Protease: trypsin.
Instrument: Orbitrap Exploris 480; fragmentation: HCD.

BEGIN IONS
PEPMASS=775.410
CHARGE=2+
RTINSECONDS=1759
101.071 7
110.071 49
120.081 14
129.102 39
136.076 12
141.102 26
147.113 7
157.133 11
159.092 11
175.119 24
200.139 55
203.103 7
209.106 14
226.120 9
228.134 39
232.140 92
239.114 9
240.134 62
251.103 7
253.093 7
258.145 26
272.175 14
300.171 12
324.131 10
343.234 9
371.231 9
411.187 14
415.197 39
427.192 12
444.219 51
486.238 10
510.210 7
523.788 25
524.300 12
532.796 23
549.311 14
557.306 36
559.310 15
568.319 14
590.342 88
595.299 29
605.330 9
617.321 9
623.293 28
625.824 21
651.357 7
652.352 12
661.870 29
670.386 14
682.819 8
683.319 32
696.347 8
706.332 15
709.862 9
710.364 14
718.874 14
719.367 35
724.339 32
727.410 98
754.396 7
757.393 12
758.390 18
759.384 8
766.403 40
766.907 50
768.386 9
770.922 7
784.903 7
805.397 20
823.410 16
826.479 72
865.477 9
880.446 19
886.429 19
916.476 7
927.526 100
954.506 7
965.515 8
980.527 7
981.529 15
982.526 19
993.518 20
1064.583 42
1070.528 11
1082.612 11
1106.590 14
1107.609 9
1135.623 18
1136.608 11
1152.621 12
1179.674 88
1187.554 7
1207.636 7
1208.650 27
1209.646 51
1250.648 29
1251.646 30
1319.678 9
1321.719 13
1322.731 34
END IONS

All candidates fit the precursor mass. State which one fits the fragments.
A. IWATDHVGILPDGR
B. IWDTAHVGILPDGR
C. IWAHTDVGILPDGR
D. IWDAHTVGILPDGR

Best fit: D

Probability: 99%
Interpreted peaks: imm. H (110.071), imm. W (159.092), y1 (175.119), y2 (232.140), int(HT) (239.114), int(TVG-H2O) (240.134), int(TVG) (258.145), a2 (272.175), b2 (300.171), int(DAH) (324.131), int(TVGI) (371.231), b3 (415.197), y4-NH3 (427.192), y4 (444.219), b4 (486.238), int(WDAH) (510.210), y10-H2O++ (523.788), y10++ (532.796), y5 (557.306), y11-H2O++ (559.310), y11++ (568.319), a5 (595.299), y12-NH3++ (617.321), b5 (623.293), y12++ (625.824), y6 (670.386), a6 (696.347), b6-H2O (706.332), y13-H2O++ (709.862), y13-NH3++ (710.364), y13++ (718.874), b6 (724.339), y7 (727.410), precursor-H2O++ (766.403), precursor-H2O++ isotope (766.907), b7-H2O (805.397), b7 (823.410), y8 (826.479), y9 (927.526), a9 (965.515), b9 (993.518), y10 (1064.583), b10 (1106.590), y11 (1135.623), y12 (1250.648), y12 isotope (1251.646)